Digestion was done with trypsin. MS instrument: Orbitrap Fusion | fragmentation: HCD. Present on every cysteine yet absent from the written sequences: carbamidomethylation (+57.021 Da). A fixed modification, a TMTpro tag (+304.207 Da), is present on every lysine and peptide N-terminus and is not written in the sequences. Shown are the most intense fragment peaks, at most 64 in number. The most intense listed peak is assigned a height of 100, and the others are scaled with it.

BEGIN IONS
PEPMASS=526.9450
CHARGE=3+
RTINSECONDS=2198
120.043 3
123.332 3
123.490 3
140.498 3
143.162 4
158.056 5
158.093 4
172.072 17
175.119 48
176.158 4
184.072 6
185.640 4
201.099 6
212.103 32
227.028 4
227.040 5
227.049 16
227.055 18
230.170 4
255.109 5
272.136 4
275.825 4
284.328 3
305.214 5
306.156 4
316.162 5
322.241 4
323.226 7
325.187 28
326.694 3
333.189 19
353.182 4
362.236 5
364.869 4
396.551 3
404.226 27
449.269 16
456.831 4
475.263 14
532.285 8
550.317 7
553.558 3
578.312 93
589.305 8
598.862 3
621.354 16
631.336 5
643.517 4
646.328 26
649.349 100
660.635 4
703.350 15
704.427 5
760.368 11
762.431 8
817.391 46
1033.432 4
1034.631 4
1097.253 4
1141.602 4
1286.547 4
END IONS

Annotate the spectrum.
y1-NH3 at 158.09; int GGG at 172.07; y1 at 175.12; cleaved tag at 305.21; y3-NH3 at 316.16; y3 at 333.19; b1 at 362.24; y4 at 404.23; b2 at 449.27; y5 at 475.26; y6 at 532.29; a3 at 550.32; b3 at 578.31; y7 at 589.31; a4 at 621.35; b4-H2O at 631.34; y8 at 646.33; b4 at 649.35; y9 at 703.35; y10 at 760.37; b5 at 762.43; y11 at 817.39

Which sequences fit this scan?
1) GSEALGGGGGGAAGTR: very high

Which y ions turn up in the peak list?
y1, y3, y4, y5, y6, y7, y8, y9, y10 and y11.

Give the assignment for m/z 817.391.
The ion y11 accounts for m/z 817.391: the last 11 residues (GGGGGGAAGTR), charge 1+.

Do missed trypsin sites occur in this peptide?
No site was missed.